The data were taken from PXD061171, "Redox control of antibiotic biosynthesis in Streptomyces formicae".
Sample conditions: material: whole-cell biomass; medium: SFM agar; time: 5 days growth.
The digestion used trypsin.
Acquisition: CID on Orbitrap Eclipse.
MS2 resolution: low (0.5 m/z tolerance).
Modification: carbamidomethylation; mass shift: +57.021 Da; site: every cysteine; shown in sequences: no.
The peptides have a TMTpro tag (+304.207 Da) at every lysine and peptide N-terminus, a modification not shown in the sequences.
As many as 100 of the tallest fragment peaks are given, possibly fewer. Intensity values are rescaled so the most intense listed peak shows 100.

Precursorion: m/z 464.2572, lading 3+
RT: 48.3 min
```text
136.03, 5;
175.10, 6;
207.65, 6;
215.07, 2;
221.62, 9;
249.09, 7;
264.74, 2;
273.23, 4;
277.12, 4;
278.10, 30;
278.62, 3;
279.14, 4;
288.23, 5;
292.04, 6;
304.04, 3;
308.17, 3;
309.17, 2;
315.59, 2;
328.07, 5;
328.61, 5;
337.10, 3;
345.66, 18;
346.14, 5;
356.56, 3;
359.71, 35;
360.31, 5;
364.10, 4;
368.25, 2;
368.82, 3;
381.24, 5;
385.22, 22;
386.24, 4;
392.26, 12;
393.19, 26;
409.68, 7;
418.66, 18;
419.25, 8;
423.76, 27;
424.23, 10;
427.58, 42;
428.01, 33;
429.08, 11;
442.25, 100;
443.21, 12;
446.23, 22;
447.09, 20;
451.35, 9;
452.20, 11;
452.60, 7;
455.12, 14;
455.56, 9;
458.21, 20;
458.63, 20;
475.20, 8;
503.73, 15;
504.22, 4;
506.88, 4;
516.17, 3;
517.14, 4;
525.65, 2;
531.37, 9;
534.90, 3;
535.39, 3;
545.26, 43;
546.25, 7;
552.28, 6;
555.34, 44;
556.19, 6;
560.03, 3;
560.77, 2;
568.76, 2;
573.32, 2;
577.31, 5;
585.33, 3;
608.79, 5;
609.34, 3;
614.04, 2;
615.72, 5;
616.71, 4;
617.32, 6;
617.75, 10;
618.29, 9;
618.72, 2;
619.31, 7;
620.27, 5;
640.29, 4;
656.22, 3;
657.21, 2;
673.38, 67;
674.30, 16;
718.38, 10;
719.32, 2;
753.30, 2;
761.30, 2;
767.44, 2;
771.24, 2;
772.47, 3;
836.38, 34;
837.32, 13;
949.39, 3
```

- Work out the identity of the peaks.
  y1+ +R 175.10
y2+ +L 288.23
y3+ +P 385.22
y4+ +C 545.26
y4++ 273.23
y5+ +Q 673.38
y6+ +Y 836.38
y6++ 418.66
y7+ +I 949.39
y7++ 475.20
b1+ +H 442.25
b1++ 221.62
b2+ +I 555.34
b2++ 278.10
b3+ +Y 718.38
b3++ 359.71
b4++ +Q 423.76
b5++ +C 503.73
b6++ +P 552.28
b7++ +L 608.79
y3-NH3+ 368.25
parent-H2O+++ 458.21
immonium Y 136.03
y3+ iso1 386.24
b1+ iso1 443.21
y4+ iso1 546.25
b2+ iso1 556.19
y5+ iso1 674.30
b3+ iso1 719.32
y6+ iso1 837.32

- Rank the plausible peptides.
  HIYQCPLR (almost certain)

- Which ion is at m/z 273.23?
  mz=273.23; ion=y4++; description=the last 4 residues (CPLR), charge 2+